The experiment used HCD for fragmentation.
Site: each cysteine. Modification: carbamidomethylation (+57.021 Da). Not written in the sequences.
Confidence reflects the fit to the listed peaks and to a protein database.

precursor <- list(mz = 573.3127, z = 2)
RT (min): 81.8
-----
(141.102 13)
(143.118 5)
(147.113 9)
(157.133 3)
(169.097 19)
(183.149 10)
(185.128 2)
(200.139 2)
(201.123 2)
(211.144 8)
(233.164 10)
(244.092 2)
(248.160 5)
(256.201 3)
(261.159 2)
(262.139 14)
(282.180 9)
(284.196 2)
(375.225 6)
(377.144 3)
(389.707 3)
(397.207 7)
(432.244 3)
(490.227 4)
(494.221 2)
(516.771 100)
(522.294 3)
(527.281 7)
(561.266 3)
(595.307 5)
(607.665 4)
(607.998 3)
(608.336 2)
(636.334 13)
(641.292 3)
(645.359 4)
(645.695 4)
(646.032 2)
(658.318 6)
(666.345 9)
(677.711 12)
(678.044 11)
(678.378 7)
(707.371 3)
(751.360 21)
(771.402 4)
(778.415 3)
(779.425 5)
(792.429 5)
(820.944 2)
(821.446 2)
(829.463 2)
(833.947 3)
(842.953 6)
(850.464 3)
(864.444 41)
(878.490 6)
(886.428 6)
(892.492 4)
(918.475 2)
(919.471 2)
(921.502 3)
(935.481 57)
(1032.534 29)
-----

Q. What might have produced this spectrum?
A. IPALDNFLDK (prob. 99%)

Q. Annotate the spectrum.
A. 516.771 y9++, 935.481 y8, 864.444 y7, 1032.534 y9, 751.360 y6, 169.097 int. PA, 262.139 y2, 636.334 y5, 141.102 int. PA-CO, 233.164 int. FL-CO, 183.149 a2, 147.113 y1, 282.180 b3, 211.144 b2, 397.207 int. PALD, 375.225 y3, 658.318 int. PALDNF, 490.227 int. LDNF, 771.402 b7, 522.294 y4, 377.144 int. DNF, 157.133 int. AL-CO, 261.159 int. FL, 185.128 int. AL

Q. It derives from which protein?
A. Elongation factor 2 (EEF2, P13639), residues 848 to 857.